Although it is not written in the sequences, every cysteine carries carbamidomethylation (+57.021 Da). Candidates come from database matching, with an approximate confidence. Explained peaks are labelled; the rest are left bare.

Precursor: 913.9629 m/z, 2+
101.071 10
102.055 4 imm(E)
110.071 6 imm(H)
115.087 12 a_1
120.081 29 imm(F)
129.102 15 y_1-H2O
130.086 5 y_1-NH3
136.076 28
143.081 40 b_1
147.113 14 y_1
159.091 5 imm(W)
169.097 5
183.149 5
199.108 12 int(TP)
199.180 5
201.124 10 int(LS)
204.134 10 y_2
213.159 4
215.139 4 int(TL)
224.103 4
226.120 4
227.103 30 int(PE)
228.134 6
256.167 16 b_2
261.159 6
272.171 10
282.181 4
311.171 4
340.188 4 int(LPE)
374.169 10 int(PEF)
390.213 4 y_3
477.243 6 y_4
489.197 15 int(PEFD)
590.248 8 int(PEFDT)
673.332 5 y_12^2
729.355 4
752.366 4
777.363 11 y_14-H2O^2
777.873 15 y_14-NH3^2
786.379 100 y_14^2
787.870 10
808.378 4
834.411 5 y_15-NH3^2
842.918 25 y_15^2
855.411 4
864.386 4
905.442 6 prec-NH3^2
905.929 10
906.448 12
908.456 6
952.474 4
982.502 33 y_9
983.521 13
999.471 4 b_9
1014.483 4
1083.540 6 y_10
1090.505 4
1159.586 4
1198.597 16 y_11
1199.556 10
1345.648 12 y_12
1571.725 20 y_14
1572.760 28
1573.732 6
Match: [Carbamyl]-VLPEFDTPGHTLSWGK
Estimated probability: 99%
Modifications: carbamylation on the N-terminus; Molecular formula: C84H123N21O25; From protein: Beta-hexosaminidase subunit beta (HEXB, P07686); Taxon: Homo sapiens; Observed mass: 1825.911 Da

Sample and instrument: The sample originates from Homo sapiens. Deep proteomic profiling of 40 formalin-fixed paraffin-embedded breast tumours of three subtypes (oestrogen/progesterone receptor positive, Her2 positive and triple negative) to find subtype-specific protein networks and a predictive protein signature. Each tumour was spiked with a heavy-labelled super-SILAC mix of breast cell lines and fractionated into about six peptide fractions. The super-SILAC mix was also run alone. The protease here was trypsin. How were the ions fragmented? By HCD.